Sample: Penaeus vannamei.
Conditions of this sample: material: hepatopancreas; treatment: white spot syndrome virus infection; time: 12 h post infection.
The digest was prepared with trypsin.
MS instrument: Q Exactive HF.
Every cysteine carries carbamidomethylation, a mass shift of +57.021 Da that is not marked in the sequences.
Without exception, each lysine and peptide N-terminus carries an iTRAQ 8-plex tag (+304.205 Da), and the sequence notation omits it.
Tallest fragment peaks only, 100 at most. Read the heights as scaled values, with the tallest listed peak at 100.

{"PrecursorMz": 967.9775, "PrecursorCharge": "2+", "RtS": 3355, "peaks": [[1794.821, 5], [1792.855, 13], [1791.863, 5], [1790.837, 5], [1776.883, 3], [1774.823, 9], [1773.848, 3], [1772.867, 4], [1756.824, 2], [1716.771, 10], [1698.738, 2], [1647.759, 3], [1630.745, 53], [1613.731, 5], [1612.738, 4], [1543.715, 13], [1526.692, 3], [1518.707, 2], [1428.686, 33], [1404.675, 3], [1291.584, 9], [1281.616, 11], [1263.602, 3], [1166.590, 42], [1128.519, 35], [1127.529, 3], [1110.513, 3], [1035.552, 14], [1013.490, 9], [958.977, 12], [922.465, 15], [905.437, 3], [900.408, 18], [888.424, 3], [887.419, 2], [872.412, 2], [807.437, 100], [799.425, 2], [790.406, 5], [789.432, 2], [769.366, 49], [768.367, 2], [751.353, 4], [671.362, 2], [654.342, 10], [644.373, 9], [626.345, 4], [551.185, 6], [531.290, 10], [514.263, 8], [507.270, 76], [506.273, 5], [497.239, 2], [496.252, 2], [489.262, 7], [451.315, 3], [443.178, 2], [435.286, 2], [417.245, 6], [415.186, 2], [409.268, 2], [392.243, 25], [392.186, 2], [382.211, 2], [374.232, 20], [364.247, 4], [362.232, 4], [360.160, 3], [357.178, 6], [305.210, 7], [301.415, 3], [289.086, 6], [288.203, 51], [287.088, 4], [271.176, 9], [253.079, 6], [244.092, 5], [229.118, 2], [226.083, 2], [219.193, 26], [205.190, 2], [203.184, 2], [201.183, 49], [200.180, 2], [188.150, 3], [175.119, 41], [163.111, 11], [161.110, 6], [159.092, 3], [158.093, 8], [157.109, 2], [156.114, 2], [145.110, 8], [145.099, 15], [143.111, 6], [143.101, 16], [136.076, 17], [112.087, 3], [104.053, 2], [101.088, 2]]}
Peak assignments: 175.119 is y1 +R; 288.203 is y2 +L; 417.245 is y3 +E; 531.290 is y4 +N; 644.373 is y5 +L; 807.437 is y6 +Y; 922.465 is y7 +D; 1035.552 is y8 +L; 1166.590 is y9 +M; 1281.616 is y10 +D; 1428.686 is y11 +F; 1543.715 is y12 +D; 392.243 is b1 +S; 507.270 is b2 +D; 654.342 is b3 +F; 769.366 is b4 +D; 900.408 is b5 +M; 1013.490 is b6 +L; 1128.519 is b7 +D; 1291.584 is b8 +Y; 1404.675 is b9 +L; 1518.707 is b10 +N; 1647.759 is b11 +E; 157.109 is y1-H2O; 158.093 is y1-NH3; 271.176 is y2-NH3; 514.263 is y4-NH3; 789.432 is y6-H2O; 790.406 is y6-NH3; 905.437 is y7-NH3; 1263.602 is y10-H2O; 1526.692 is y12-NH3; 489.262 is b2-H2O; 751.353 is b4-H2O; 1110.513 is b7-H2O; 364.247 is a1; 626.345 is a3; 872.412 is a5; 958.977 is parent-H2O 2+; 226.083 is internal NE-H2O; 229.118 is internal LD; 244.092 is internal NE; 357.178 is internal LNE; 360.160 is internal DML; 104.053 is M immonium; 112.087 is R-NH3 immonium; 136.076 is Y immonium
Likeliest peptide: SDFDMLDYLNELR
Probability: 99%
Chemical formula: C78[13C]7H131N20[15N]O28S
Mass error: +0.3 ppm
Matched intensity: 65%
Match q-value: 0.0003
Neutral mass: 1933.940 Da
Stretches of unproven order: none